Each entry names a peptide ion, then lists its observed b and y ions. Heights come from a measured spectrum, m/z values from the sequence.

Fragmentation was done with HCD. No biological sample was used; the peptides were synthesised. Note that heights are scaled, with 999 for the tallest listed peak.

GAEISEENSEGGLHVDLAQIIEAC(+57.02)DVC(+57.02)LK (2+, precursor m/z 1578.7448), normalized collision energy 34
mz = 420.228, I = 764, annotation = y3
mz = 519.296, I = 999, annotation = y4
mz = 865.391, I = 765, annotation = y7
mz = 994.433, I = 978, annotation = y8
mz = 1107.517, I = 676, annotation = y9
mz = 1647.808, I = 540, annotation = y14

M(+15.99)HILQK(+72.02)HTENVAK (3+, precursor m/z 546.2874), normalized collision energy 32
mz = 147.113, I = 999, annotation = y1
mz = 216.134, I = 17, annotation = y4^2+
mz = 218.150, I = 349, annotation = y2
mz = 285.102, I = 697, annotation = b2
mz = 317.218, I = 65, annotation = y3
mz = 398.186, I = 480, annotation = b3
mz = 399.709, I = 52, annotation = y7^2+
mz = 431.261, I = 72, annotation = y4
mz = 488.755, I = 351, annotation = b7^2+
mz = 499.767, I = 36, annotation = y8^2+
mz = 511.270, I = 226, annotation = b4
mz = 539.279, I = 18, annotation = b8^2+
mz = 560.304, I = 219, annotation = y5
mz = 563.796, I = 17, annotation = y9^2+
mz = 603.800, I = 209, annotation = b9^2+
mz = 620.338, I = 340, annotation = y10^2+
mz = 660.822, I = 476, annotation = b10^2+
mz = 661.352, I = 786, annotation = y6
mz = 676.880, I = 332, annotation = y11^2+
mz = 710.356, I = 339, annotation = b11^2+
mz = 745.410, I = 53, annotation = y12^2+
mz = 745.875, I = 119, annotation = b12^2+
mz = 798.410, I = 215, annotation = y7
mz = 839.444, I = 47, annotation = b6
mz = 998.527, I = 172, annotation = y8
mz = 1126.585, I = 12, annotation = y9
mz = 1239.669, I = 57, annotation = y10
mz = 1320.636, I = 25, annotation = b10
mz = 1352.753, I = 29, annotation = y11

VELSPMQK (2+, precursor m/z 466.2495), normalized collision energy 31
mz = 147.113, I = 59, annotation = y1
mz = 229.118, I = 980, annotation = b2
mz = 252.136, I = 59, annotation = y4^2+
mz = 275.171, I = 159, annotation = y2
mz = 342.202, I = 37, annotation = b3
mz = 352.194, I = 16, annotation = y6^2+
mz = 406.212, I = 54, annotation = y3
mz = 416.715, I = 6, annotation = y7^2+
mz = 503.265, I = 749, annotation = y4
mz = 526.287, I = 3, annotation = b5
mz = 590.297, I = 448, annotation = y5
mz = 703.381, I = 999, annotation = y6
mz = 832.423, I = 393, annotation = y7